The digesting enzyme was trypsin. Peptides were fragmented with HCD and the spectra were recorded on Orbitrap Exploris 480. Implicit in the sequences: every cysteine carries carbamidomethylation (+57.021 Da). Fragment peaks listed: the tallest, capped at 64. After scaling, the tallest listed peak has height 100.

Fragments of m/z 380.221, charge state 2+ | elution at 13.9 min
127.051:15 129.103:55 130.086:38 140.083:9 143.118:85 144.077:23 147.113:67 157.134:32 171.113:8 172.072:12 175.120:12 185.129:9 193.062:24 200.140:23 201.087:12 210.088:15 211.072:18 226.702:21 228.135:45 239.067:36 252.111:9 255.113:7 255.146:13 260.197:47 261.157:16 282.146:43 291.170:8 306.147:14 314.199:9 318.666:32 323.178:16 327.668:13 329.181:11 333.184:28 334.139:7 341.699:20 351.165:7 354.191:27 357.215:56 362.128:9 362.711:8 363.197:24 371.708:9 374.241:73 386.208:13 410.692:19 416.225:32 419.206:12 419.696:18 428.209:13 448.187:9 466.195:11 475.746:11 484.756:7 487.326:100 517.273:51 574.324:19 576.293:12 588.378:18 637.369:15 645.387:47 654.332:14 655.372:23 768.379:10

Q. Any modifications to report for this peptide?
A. No, nothing to report.

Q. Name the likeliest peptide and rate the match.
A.
  NGTLNIK, very strong

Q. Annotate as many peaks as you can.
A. y1-H2O = 129.103, y1-NH3 = 130.086, a2 = 144.077, y1 = 147.113, b2 = 172.072, b3-H2O = 255.113, y2 = 260.197, y6-H2O²⁺ = 314.199, int. TLN = 329.181, y3-NH3 = 357.215, parent-NH3²⁺ = 371.708, y3 = 374.241, b4 = 386.208, y4 = 487.326, y5 = 588.378, y6 = 645.387

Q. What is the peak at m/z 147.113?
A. The peak at m/z 147.113 is y1: the last residue (K), charge 1+.

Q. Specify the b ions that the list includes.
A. b2 and b4.

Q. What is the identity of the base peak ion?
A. The peak at m/z 487.326 comes from y4, that is, the last 4 residues (LNIK), charge 1+.

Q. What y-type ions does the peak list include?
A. y1, y2, y3, y4, y5 and y6.